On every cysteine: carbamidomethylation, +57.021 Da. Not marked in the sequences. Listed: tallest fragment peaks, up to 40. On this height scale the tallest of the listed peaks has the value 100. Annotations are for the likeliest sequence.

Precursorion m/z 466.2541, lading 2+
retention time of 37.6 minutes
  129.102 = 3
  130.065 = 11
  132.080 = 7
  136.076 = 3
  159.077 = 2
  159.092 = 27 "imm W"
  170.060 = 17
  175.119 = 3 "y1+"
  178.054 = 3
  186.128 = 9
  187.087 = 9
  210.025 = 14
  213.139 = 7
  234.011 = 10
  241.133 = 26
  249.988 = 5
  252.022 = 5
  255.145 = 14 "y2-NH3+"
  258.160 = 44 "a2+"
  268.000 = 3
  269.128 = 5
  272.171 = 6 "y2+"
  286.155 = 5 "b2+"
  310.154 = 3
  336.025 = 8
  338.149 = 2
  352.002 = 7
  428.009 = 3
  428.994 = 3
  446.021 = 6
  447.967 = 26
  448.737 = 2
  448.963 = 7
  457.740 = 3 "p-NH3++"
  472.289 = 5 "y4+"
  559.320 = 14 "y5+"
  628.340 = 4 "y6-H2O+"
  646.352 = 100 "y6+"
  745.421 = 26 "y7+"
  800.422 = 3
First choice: WVSSSLPR
Posterior probability: 99%
Modified residues: none
Mass error: +1.4 ppm
Matched intensity: 54%
Backbone bonds with an ion: 6 of 7
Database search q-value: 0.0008
Measured neutral mass: 930.494 Da

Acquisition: Proteolytic enzyme: trypsin. Peptides were fragmented with HCD and the spectra were recorded on Q Exactive.